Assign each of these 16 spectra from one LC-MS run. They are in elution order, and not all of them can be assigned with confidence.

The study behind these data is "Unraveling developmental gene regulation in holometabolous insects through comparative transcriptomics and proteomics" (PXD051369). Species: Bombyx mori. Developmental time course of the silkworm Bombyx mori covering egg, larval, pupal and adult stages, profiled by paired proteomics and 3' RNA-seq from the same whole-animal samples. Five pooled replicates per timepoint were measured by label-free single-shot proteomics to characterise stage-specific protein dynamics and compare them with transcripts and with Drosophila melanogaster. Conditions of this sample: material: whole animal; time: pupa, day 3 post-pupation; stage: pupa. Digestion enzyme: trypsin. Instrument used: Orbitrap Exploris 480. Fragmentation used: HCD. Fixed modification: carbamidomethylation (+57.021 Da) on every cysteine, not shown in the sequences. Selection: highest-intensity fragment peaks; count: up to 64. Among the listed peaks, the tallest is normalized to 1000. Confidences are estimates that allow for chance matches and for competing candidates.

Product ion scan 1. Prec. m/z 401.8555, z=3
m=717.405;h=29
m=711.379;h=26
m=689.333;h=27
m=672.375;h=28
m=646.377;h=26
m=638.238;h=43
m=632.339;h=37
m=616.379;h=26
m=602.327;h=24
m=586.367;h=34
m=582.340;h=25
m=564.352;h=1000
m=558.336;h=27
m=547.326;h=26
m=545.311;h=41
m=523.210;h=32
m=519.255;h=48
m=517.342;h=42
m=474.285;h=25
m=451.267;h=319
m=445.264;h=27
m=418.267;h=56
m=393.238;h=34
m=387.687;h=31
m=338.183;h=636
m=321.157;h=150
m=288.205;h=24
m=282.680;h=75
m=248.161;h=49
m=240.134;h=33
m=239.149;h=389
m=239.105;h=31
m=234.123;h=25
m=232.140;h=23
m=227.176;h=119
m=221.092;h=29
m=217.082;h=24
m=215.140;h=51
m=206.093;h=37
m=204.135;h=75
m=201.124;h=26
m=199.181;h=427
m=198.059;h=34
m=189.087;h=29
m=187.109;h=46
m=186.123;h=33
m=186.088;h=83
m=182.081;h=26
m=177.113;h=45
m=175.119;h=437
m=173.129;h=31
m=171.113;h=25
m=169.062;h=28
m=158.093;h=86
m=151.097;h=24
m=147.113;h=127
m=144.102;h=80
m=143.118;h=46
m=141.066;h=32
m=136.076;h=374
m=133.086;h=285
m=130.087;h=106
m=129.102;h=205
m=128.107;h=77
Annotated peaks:
129.102 y1-H2O
130.087 y1-NH3
147.113 y1
186.123 y2-H2O
187.109 y2-NH3
204.135 y2
582.340 y5
711.379 y6
First choice: M[+15.9949]MDVEHQIGK
Conf.: 0.50
Next best: MM[+15.9949]DVEHQIGK - 0.35
The site of the modification is ambiguous.

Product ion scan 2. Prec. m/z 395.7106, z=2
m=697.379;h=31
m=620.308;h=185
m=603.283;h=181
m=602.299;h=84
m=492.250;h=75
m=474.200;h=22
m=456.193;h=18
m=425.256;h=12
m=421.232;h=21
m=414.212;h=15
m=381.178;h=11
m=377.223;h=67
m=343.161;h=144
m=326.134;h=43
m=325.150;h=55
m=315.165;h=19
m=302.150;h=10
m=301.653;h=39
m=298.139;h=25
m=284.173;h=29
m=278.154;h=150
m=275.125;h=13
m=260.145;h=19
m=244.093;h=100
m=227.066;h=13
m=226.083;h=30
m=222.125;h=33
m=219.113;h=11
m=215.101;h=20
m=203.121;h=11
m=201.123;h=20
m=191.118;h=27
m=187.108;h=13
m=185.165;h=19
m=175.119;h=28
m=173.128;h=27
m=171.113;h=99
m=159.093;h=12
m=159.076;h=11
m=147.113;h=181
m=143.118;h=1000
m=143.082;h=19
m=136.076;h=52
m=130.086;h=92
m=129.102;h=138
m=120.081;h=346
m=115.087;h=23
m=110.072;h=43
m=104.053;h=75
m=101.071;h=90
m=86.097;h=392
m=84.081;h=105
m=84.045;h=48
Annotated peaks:
84.045 imm Q-NH3
84.081 imm K-NH3
86.097 imm L/I
101.071 imm Q
104.053 imm M
129.102 y1-H2O
130.086 y1-NH3
143.118 a2
147.113 y1
171.113 b2
187.108 internal DV-CO
215.101 internal DV
244.093 internal QD
260.145 y2-H2O
278.154 y2
301.653 y5-H2O^2+
343.161 internal QDV
377.223 y3
474.200 internal QDVM
492.250 y4
602.299 y5-H2O
603.283 y5-NH3
620.308 y5
First choice: GIQDVMK
Conf.: 0.98

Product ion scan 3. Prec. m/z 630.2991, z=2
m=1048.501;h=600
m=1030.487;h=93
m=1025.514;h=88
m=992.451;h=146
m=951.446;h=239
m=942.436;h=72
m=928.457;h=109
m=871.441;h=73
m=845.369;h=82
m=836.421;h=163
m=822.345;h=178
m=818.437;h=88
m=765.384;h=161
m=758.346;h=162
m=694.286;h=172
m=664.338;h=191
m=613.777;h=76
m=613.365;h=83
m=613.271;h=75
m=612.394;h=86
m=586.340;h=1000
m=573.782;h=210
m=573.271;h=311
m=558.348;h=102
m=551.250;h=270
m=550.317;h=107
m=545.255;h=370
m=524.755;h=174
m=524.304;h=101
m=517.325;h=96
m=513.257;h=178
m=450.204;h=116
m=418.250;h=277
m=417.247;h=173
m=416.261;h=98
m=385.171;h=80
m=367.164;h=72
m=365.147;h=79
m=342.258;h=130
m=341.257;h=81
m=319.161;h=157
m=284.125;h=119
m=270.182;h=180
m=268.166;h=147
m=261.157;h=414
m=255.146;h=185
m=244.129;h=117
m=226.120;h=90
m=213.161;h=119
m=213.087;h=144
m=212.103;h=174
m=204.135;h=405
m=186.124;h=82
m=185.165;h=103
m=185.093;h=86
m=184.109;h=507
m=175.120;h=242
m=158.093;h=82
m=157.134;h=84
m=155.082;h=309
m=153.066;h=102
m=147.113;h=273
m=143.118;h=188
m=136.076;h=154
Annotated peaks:
147.113 y1
184.109 a2
186.124 y2-H2O
204.135 y2
212.103 b2
284.125 internal PDA
319.161 y3
385.171 internal PDAT
450.204 y4
524.755 y10^2+
551.250 y5
664.338 y6
765.384 y7
836.421 y8
951.446 y9
1030.487 y10-H2O
1048.501 y10
First choice: NPPDATLTMDGK
Conf.: 0.99

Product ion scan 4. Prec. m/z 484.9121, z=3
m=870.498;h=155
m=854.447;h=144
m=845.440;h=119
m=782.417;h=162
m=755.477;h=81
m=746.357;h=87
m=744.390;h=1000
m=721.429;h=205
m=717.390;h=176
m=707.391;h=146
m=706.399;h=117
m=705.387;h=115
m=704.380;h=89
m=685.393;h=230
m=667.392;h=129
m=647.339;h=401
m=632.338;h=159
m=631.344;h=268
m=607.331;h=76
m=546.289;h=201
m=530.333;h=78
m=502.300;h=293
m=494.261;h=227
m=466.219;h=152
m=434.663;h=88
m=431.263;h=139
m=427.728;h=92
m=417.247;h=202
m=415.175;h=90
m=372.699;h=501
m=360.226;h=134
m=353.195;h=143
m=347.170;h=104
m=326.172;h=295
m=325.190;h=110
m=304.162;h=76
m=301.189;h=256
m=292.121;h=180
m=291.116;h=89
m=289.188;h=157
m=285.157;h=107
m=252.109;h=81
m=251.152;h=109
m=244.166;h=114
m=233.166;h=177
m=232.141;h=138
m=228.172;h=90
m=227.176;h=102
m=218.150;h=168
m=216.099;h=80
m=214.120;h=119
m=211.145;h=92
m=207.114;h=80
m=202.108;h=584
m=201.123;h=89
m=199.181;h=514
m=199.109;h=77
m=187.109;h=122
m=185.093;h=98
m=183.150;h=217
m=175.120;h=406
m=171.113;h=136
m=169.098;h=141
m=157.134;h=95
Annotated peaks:
175.120 y1
216.099 b2
304.162 y2
325.190 y5-H2O^2+
417.247 y3
530.333 y4
667.392 y5
782.417 y6
First choice: TNNNNIDHLLER
Conf.: 0.90

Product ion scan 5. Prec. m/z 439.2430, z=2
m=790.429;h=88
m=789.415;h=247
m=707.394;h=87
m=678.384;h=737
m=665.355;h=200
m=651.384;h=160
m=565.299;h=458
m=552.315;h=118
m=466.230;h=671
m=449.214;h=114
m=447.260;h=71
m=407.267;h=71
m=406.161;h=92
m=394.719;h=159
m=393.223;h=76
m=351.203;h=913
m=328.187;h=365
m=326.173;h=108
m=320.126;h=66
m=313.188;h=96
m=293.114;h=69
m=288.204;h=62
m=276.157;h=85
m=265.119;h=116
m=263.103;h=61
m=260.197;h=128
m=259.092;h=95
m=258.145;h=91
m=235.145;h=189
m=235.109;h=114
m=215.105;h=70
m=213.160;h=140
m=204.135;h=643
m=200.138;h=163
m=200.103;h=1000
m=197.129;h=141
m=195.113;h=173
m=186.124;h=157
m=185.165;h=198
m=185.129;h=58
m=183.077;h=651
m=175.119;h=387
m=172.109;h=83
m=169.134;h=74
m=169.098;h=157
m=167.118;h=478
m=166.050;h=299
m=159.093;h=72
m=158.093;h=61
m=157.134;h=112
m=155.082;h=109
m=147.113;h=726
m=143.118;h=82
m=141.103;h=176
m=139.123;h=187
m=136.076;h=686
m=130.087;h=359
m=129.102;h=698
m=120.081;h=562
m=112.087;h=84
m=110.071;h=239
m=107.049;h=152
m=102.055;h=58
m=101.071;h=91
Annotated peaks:
101.071 imm Q
120.081 imm F
129.102 y1-H2O
130.087 y1-NH3
147.113 y1
172.109 a2
183.077 b2-NH3
185.165 internal LV-CO
186.124 y2-H2O
200.103 b2
204.135 y2
213.160 internal LV
215.105 internal VD
235.109 internal DF-CO
263.103 internal DF
313.188 b3
320.126 internal DFG
328.187 internal LVD
351.203 y3
394.719 y7-H2O^2+
466.230 y4
565.299 y5
678.384 y6
789.415 y7-NH3
First choice: AQLVDFGK
Conf.: 0.99

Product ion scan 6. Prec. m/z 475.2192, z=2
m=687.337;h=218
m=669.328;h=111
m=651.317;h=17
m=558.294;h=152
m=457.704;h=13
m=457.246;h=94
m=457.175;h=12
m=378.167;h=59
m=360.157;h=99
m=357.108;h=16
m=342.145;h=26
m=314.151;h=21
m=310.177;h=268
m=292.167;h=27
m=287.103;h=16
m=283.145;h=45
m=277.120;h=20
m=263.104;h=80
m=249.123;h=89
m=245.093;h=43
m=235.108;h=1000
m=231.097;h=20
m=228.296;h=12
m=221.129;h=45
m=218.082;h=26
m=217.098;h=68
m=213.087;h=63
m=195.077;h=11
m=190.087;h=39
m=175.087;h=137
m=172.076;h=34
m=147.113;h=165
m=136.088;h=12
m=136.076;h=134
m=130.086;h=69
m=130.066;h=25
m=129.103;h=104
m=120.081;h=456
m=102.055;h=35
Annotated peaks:
102.055 imm E
120.081 imm F
129.103 y1-H2O
130.086 y1-NH3
136.076 imm Y
147.113 y1
213.087 internal ET-H2O
221.129 internal TF-CO
231.097 internal ET
235.108 a2
245.093 b2-H2O
249.123 internal TF
263.104 b2
277.120 internal FE
292.167 y2-H2O
310.177 y2
360.157 internal FET-H2O
378.167 internal FET
457.246 y3
558.294 y4
669.328 y5-H2O
687.337 y5
First choice: DFETFYK
Conf.: 0.99

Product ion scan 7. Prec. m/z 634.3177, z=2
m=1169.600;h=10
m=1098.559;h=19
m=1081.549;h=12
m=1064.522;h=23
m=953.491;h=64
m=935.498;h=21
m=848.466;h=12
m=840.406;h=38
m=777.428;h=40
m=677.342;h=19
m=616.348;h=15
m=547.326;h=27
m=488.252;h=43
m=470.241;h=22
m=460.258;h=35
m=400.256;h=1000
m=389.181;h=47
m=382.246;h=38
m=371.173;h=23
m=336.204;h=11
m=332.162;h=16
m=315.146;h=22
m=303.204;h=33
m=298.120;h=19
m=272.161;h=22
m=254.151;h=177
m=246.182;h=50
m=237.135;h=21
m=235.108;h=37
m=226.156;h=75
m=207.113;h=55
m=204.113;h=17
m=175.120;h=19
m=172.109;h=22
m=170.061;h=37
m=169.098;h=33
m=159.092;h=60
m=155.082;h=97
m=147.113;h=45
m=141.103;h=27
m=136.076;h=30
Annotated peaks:
136.076 imm Y
159.092 imm W
175.120 y1
298.120 b2-NH3
315.146 b2
677.342 y6
840.406 y7
953.491 y8
1064.522 y9-NH3
1081.549 y9
First choice: WQLYTAQAMR
Conf.: 0.90

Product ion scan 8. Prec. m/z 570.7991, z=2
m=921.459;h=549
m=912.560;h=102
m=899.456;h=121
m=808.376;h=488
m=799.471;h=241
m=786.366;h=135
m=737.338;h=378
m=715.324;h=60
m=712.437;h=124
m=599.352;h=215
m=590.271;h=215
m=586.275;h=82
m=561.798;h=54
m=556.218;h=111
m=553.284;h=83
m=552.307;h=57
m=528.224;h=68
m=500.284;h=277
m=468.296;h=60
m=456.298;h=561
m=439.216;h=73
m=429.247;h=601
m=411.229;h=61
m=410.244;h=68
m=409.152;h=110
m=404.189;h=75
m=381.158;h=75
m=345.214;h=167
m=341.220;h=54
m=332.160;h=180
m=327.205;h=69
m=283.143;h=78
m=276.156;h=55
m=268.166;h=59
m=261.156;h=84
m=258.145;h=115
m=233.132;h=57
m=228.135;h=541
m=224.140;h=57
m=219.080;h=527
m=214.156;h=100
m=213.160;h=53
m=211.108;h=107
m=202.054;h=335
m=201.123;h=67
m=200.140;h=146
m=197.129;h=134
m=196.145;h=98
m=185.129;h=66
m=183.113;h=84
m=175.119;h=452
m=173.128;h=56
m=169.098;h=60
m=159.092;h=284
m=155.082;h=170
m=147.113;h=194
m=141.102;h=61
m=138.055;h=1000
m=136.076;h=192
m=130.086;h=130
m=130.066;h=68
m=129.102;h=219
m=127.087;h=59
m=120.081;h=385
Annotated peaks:
120.081 imm F
129.102 y1-H2O
130.086 y1-NH3
136.076 imm Y
147.113 y1
214.156 a2
224.140 b2-H2O
258.145 y2-H2O
276.156 y2
439.216 y3
561.798 precursor-H2O^2+
715.324 y5
786.366 y6
899.456 y7
First choice: QLLAEFYEK
Conf.: 0.90
Probably mixed in: INLSLVAPAGGK (2+, m/z 570.35): b2 228.135, y3 261.156, b3 341.220, y5 429.247, y6 500.284, y7 599.352, y8 712.437, y9 799.471

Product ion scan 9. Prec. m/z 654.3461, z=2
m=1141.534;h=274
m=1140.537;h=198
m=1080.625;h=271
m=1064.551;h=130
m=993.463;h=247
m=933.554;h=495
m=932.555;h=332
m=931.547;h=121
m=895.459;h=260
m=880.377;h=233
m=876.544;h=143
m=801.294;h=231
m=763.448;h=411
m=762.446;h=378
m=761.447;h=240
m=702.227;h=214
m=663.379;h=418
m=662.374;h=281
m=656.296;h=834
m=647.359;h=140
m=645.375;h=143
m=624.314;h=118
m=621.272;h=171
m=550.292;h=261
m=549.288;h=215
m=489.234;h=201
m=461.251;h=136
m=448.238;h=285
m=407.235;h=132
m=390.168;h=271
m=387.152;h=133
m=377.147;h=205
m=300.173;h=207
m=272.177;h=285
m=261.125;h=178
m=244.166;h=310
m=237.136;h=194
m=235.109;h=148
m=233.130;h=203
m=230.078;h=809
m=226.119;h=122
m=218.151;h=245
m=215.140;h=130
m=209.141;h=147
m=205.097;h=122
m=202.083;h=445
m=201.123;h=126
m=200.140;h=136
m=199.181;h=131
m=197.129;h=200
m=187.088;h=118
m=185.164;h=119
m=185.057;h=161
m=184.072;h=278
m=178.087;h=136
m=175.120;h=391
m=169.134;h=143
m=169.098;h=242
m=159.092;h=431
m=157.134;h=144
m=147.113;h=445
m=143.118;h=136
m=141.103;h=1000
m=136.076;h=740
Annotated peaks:
147.113 y1
200.140 y2-H2O
201.123 y2-NH3
202.083 a2
218.151 y2
230.078 b2
377.147 b3
448.238 y4
549.288 y5
662.374 y6
761.447 y7
931.547 y9
First choice: NDFGLVLTTEAK
Conf.: 0.99

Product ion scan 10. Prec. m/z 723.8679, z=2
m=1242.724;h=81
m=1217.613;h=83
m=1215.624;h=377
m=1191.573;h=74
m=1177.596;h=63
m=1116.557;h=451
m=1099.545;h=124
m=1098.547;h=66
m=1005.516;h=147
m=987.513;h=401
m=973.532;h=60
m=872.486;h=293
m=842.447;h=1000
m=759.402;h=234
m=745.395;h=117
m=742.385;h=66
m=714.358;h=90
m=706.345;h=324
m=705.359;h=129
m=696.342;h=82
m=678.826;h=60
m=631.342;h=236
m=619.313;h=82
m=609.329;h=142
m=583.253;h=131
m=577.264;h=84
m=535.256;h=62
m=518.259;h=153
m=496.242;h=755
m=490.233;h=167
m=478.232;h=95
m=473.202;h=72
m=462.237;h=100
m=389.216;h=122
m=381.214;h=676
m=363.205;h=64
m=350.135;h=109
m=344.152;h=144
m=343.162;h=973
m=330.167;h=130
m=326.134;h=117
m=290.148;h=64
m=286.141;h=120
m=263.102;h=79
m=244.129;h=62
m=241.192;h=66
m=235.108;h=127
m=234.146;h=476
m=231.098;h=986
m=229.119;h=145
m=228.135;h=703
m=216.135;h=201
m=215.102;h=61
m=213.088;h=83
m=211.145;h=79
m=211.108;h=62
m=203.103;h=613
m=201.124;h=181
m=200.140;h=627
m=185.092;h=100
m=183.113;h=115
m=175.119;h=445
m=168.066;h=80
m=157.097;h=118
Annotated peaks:
157.097 b2
535.256 y4
745.395 y6
842.447 y7
1005.516 y8
1191.573 y10
First choice: GVVDAYPPLCDIK
Conf.: 0.90

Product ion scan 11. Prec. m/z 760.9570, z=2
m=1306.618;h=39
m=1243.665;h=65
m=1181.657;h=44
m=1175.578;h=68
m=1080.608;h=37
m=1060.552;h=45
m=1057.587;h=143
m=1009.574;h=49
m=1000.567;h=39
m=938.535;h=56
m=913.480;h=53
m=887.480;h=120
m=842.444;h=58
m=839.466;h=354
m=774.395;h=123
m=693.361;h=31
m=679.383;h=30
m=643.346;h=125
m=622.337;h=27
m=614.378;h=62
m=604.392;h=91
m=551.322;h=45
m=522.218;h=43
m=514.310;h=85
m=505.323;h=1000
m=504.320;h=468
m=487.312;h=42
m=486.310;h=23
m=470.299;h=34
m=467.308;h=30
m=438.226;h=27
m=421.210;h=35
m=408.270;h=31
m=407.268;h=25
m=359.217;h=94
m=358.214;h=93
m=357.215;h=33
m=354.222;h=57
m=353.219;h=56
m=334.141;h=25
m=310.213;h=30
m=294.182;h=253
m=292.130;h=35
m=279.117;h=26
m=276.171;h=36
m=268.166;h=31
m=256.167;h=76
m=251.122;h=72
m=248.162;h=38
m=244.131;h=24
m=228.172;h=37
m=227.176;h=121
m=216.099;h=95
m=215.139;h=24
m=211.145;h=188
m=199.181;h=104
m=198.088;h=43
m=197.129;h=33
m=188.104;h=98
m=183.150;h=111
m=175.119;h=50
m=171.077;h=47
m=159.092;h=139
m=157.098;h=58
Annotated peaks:
199.181 a2
227.176 b2
357.215 y3-NH3
643.346 y6
839.466 y8
938.535 y9
1009.574 y10
1080.608 y11
1181.657 y12
First choice: LLLTAAVPVGPDNIK
Conf.: 0.99
Probably mixed in: MFWGLIMEPNKR (2+, m/z 761.39): y1 175.119, b2 279.117, y4 514.310, b4 522.218, y6 774.395, y7 887.480, y8 1000.567, y9 1057.587, y10 1243.665

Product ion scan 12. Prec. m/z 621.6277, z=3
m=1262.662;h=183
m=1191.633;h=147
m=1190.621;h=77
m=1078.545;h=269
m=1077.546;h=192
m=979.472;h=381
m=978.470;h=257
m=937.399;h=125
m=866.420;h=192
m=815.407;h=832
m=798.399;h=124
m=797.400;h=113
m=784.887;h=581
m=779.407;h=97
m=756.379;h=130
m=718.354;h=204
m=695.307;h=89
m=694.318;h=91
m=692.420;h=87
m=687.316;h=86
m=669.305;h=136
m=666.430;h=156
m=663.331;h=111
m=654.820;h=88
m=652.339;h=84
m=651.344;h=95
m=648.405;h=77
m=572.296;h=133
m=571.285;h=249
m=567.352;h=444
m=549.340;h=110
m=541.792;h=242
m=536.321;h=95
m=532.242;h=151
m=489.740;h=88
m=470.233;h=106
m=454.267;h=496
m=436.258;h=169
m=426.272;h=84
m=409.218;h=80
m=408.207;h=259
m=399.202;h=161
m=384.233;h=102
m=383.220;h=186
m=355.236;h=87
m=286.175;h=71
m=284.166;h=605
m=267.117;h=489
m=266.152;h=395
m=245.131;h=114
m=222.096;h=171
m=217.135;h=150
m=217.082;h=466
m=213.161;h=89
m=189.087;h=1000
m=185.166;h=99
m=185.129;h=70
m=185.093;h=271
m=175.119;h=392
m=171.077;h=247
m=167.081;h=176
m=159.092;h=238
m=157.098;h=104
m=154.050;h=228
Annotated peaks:
159.092 imm W
175.119 y1
267.117 a2
541.792 y8^2+
654.820 y10-NH3^2+
663.331 y10^2+
692.420 y5
756.379 y11^2+
784.887 y12^2+
866.420 y13^2+
First choice: MYGWQDFQDFTLRR
Conf.: 0.99
Probably mixed in: SEPSVVAIVYPFTADHK (3+, m/z 620.66): b2 217.082, y3 399.202, y5 571.285, y6 718.354, y7 815.407, y8 978.470, y9 1077.546, y10 1190.621

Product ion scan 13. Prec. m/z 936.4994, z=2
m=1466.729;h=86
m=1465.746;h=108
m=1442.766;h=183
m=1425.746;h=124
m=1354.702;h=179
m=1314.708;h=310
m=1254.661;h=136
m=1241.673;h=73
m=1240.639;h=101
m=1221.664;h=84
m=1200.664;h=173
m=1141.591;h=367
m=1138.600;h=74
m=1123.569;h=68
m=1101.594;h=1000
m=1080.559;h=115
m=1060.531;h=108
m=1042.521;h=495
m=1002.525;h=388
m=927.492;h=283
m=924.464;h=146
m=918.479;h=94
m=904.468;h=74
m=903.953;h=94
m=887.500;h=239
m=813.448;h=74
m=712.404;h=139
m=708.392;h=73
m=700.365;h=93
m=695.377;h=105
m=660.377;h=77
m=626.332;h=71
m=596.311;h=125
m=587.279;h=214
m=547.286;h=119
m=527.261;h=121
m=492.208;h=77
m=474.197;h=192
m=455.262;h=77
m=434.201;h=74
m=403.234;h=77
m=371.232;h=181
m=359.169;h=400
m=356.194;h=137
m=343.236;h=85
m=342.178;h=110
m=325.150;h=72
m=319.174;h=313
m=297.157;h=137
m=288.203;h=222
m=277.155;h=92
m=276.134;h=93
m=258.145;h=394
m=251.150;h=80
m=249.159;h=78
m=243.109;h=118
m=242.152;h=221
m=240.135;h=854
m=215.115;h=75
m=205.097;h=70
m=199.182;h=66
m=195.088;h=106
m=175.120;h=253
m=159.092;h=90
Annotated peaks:
175.120 y1
195.088 b2
288.203 y2
403.234 y3
927.492 precursor-H2O^2+
1221.664 y10
First choice: HGLETLSQLIVYDDIR
Conf.: 0.90

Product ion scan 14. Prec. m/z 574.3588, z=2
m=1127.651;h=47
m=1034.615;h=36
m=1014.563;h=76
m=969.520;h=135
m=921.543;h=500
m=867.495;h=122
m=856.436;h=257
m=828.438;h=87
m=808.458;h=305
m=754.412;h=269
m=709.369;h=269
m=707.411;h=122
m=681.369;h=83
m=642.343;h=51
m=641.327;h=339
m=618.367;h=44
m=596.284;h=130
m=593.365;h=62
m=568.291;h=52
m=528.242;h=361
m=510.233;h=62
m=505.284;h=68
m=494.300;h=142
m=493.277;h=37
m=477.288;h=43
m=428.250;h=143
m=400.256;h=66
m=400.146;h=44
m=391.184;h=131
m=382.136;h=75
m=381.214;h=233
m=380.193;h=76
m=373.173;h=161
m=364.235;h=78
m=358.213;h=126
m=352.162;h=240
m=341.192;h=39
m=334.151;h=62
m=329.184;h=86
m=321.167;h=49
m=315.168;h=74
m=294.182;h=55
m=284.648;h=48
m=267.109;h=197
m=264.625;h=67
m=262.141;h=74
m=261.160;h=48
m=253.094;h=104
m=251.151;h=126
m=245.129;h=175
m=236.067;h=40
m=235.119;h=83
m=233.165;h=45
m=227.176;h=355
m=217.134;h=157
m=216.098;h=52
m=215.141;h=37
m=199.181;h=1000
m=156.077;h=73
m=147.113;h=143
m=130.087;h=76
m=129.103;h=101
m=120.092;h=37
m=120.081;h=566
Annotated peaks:
120.081 imm F
129.103 y1-H2O
130.087 y1-NH3
147.113 y1
199.181 a2
227.176 b2
294.182 y2
315.168 internal TNV
329.184 internal LTN
381.214 y3
428.250 internal LTNV
494.300 y4
593.365 y5
707.411 y6
808.458 y7
921.543 y8
First choice: LILTNVISFK
Conf.: 0.99
Probably mixed in: VDHPFLFLILHEDK (3+, m/z 574.98): y2 262.141, b3 352.162, y3 391.184, y4 528.242, b5 596.284, y5 641.327, b6 709.369, y6 754.412, b7 856.436, y7 867.495, b8 969.520, y8 1014.563, y9 1127.651

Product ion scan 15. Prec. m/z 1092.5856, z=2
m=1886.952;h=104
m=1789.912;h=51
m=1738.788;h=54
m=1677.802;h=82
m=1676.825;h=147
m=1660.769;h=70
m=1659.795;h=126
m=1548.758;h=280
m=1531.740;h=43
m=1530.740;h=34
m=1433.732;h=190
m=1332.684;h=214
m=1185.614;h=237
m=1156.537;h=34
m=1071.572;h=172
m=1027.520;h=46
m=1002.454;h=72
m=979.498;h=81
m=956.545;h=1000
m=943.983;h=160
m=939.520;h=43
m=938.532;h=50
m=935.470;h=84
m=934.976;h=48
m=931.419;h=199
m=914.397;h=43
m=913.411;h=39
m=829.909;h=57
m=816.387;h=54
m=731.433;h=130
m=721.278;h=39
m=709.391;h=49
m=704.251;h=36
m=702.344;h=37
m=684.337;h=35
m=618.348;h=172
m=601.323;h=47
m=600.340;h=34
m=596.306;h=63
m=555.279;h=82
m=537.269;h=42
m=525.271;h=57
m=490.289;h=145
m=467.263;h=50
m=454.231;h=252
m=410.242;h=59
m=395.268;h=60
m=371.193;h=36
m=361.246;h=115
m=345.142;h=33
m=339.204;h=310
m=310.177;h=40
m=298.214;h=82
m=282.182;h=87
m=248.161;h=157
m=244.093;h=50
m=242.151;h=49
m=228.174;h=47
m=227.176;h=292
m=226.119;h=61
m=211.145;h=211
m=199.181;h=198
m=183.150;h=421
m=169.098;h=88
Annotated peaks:
169.098 internal AP
183.150 internal PI-CO
199.181 a2
211.145 internal PI
226.119 internal PQ
227.176 b2
242.151 internal IQ
244.093 internal QD
248.161 y2
282.182 internal LAP
298.214 b3
339.204 internal PIQ
345.142 internal QDT
361.246 y3
371.193 internal LQE
395.268 b4
410.242 internal APIQ
454.231 internal PIQD
467.263 internal PQLQ
490.289 y4
555.279 internal PIQDT
596.306 internal PQLQE
600.340 y5-H2O
601.323 y5-NH3
618.348 y5
702.344 internal PIQDTF
709.391 internal PQLQEL
731.433 y6
829.909 y14-H2O^2+
934.976 y16-H2O^2+
935.470 y16-NH3^2+
938.532 y8-H2O
939.520 y8-NH3
943.983 y16^2+
956.545 y8
979.498 y17^2+
1027.520 y18-NH3^2+
1071.572 y9
1185.614 y10
1332.684 y11
1433.732 y12
1530.740 y13-H2O
1531.740 y13-NH3
1548.758 y13
1659.795 y14-NH3
1676.825 y14
1789.912 y15
1886.952 y16
First choice: LLAPIQDTFNDPQLQELTK
Conf.: 0.99

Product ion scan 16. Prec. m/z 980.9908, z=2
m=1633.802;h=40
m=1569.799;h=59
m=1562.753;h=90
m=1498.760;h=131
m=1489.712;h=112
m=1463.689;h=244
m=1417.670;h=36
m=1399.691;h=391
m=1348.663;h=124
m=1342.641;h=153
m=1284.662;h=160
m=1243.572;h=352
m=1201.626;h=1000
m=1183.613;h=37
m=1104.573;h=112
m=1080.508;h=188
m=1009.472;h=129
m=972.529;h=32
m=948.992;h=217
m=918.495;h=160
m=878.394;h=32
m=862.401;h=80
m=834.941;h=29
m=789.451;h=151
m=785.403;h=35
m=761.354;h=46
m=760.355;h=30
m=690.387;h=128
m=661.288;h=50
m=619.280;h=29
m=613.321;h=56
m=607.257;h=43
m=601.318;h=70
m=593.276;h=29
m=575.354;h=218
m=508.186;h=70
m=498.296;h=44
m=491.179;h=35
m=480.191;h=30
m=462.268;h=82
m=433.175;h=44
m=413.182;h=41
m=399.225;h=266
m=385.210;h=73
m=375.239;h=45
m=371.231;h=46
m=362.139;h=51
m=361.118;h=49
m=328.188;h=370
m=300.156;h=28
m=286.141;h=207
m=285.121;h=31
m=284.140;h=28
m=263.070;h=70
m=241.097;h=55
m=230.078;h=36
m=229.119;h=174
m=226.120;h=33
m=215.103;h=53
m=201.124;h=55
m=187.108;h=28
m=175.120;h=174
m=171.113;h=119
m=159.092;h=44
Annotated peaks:
159.092 imm W
171.113 internal VA
175.120 y1
187.108 internal DV-CO
201.124 a2
215.103 internal DV
229.119 b2
263.070 internal DM[+15.9949]
284.140 internal PW
286.141 internal DVA
328.188 b3
362.139 internal VDM[+15.9949]
371.231 a4
375.239 y3
385.210 internal DVAV
399.225 b4
413.182 internal PWE
433.175 internal AVDM[+15.9949]
462.268 y4
498.296 b5
575.354 y5
601.318 y10^2+
613.321 b6
690.387 y6
760.355 b7
789.451 y7
918.495 y8
948.992 precursor-CH4SO^2+
1104.573 y9
1183.613 y10-H2O
1201.626 y10
1284.662 y11-CH4SO
1348.663 y11
1399.691 y12-CH4SO
1463.689 y12
1498.760 y13-CH4SO
1562.753 y13
1569.799 y14-CH4SO
1633.802 y14
First choice: LDVAVDM[+15.9949]PWEVDLSSLR
Conf.: 0.99